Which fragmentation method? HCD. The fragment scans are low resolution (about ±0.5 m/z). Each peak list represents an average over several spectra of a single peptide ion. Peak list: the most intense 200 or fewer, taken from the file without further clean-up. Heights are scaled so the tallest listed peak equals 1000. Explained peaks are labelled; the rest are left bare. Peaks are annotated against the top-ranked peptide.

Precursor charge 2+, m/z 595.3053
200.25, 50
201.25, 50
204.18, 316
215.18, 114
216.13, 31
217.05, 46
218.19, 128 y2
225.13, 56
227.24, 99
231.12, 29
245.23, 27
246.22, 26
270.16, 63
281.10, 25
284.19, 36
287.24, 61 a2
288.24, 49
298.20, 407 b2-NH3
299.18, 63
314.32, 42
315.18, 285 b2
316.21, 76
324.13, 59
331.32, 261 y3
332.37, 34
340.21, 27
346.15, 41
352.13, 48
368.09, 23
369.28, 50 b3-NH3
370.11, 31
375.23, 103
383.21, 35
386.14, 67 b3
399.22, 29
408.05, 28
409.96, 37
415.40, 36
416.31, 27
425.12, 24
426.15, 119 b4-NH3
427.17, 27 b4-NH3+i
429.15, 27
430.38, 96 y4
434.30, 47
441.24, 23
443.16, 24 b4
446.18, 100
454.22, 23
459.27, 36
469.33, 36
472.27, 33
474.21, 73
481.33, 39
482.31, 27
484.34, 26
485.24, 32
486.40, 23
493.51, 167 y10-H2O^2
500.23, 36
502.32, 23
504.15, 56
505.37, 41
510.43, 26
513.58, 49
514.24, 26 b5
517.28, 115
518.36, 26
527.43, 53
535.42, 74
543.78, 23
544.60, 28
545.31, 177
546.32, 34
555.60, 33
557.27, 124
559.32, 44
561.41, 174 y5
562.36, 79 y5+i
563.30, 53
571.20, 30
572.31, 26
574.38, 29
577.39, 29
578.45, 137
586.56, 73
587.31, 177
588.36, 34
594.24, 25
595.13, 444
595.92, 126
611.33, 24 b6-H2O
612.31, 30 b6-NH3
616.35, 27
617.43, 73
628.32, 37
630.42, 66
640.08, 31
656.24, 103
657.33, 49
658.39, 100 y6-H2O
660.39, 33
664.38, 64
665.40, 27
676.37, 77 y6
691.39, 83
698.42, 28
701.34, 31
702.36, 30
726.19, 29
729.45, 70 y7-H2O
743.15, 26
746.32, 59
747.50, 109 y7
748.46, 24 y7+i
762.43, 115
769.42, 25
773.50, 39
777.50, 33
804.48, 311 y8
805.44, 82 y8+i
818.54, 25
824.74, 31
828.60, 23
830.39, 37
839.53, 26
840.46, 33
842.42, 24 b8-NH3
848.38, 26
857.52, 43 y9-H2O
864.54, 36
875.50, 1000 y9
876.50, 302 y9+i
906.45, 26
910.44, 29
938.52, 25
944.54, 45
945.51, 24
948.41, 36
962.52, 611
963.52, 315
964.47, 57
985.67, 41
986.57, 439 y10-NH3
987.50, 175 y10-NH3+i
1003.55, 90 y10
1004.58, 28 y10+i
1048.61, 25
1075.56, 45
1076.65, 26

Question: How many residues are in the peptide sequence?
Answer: Residue count: 11.

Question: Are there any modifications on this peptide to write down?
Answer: No, none.

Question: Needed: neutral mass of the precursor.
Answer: Neutral mass = 2 × (m/z − 1.00728) = 1188.596 Da.

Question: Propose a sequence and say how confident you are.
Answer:
1. WQAGADMVLAK | 0.99

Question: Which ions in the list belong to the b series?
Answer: b2, b3, b4 and b5.